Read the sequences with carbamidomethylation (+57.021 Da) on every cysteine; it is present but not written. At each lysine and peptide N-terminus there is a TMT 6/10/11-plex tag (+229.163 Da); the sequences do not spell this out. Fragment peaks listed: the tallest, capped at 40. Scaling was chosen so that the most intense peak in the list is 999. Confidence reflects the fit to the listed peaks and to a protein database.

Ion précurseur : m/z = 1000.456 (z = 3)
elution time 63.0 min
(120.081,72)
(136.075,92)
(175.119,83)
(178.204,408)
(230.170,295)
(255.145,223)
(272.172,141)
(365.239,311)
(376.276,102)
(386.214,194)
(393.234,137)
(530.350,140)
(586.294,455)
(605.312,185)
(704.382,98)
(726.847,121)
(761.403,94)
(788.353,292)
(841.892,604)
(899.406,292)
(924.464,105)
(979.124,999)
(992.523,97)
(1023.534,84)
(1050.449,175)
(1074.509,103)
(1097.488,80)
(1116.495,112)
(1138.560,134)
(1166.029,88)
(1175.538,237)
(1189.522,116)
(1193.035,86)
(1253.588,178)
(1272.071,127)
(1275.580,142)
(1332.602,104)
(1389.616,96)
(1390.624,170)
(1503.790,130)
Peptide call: YM[+15.9949]EVGYVDDTEFVRFDSDAENPR, probability 0.99
Mods: oxidation on M2
Chemical formula: C128[13C]4H192N31[15N]O46S
Calculated monoisotopic mass: 2998.3494 Da
Intensity explained: 74%
Explained peaks:
120.081,immonium F
136.075,immonium Y
175.119,y1
230.170,whole tag
255.145,y2-17
272.172,y2
365.239,a1
386.214,y3
393.234,b1
586.294,y5
605.312,b3-64
704.382,b4-64
726.847,y12^2+
761.403,b5-64
788.353,y7
841.892,y14^2+
899.406,y15^2+
924.464,b6-64
979.124,p-64^3+
1023.534,b7-64
1050.449,y9
1116.495,y19^2+
1138.560,b8-64
1166.029,y20^2+
1189.522,y10-17
1253.588,b9-64

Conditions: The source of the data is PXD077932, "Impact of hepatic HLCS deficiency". The sample was sourced from Mus musculus. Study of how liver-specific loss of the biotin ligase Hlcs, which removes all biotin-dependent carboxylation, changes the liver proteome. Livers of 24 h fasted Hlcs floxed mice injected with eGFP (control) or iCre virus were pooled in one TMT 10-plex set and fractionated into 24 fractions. Experimental condition: run type: fraction series; material: liver; genotype: Hlcs floxed; time: 24 h fasted; tmt mix: eGFP-injected control and iCre-injected Hlcs liver knockout; fraction: 23. The digest was prepared with trypsin. MS2 spectra: HCD, acquired on Orbitrap Fusion Lumos.